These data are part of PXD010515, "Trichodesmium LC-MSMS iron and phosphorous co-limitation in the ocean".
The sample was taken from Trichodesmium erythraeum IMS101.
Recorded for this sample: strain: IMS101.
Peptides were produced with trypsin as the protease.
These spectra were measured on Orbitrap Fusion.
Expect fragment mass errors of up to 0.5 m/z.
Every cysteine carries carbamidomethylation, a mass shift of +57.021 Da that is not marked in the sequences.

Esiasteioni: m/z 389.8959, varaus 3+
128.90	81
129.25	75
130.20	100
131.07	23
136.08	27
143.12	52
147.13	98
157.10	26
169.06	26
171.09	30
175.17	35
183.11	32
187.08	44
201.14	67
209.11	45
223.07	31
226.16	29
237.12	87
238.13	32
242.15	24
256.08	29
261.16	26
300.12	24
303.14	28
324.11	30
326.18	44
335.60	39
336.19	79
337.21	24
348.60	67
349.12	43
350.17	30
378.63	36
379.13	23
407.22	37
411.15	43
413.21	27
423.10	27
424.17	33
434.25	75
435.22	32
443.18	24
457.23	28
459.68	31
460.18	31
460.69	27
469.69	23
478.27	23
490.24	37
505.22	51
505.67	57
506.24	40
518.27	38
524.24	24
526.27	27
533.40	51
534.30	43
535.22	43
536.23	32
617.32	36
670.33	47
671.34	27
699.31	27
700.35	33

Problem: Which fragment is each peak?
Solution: 147.13 is y1; 434.25 is y4; 533.40 is y5; 670.33 is y6; 336.19 is y6^2; 411.15 is b8^2; 242.15 is y2-18; 201.14 is a2; 671.34 is y6 iso1

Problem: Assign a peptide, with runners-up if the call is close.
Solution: VEGLVHVSSLK
Confidence: confident
Next best: none